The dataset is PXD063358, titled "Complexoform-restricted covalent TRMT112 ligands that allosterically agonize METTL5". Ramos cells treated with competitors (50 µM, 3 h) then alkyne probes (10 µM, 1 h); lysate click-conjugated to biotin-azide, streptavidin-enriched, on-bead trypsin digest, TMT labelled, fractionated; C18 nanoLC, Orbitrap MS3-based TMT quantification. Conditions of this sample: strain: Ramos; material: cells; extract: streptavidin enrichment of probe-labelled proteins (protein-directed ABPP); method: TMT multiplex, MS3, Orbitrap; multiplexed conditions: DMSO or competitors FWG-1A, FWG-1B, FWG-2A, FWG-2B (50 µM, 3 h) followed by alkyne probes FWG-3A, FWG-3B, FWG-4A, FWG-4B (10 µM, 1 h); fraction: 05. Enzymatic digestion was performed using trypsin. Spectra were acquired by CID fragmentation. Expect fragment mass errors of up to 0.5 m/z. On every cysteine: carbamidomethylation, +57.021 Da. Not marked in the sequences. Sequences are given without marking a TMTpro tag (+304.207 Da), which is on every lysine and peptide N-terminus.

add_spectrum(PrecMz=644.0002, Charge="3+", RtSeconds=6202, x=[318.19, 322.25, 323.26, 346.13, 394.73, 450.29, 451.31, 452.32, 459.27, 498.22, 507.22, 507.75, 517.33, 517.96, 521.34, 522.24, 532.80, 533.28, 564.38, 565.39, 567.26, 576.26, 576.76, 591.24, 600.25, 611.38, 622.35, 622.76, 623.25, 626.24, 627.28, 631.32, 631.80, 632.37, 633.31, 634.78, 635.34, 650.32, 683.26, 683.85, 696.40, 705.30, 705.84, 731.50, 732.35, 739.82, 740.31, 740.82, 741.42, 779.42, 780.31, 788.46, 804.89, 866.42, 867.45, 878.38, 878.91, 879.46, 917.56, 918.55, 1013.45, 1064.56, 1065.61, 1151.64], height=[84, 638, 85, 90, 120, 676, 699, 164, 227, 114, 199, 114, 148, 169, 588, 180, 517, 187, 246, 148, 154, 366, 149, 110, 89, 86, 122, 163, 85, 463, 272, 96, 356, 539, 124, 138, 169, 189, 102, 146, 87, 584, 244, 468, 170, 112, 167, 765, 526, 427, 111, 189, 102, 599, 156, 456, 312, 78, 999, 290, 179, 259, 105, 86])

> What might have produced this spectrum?
1. LVDVGEFSEEAQFR, 99%

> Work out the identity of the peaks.
917.56 is b6, 740.82 is b11^2, 450.29 is y3, 322.25 is y2, 866.42 is y7, 521.34 is y4, 705.30 is b10^2, 532.80 is b7^2, 731.50 is b4, 878.38 is b13^2, 779.42 is y6, 576.26 is b8^2, 918.55 is b6 13C, 1064.56 is b7, 507.22 is y8^2, 788.46 is b5, 650.32 is y5, 522.24 is y4 13C, 1013.45 is y8, 732.35 is b4 13C, 867.45 is y7 13C, 517.33 is b2, 780.31 is y6 13C, 1065.61 is b7 13C, 804.89 is b12^2, 600.25 is y10^2, 696.40 is b10-18^2, 1151.64 is b8

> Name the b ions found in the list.
b2, b4, b5, b6, b7, b8, b10, b11, b12 and b13.

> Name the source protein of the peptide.
DNA polymerase epsilon catalytic subunit A (POLE, Q07864), residues 2132 to 2145.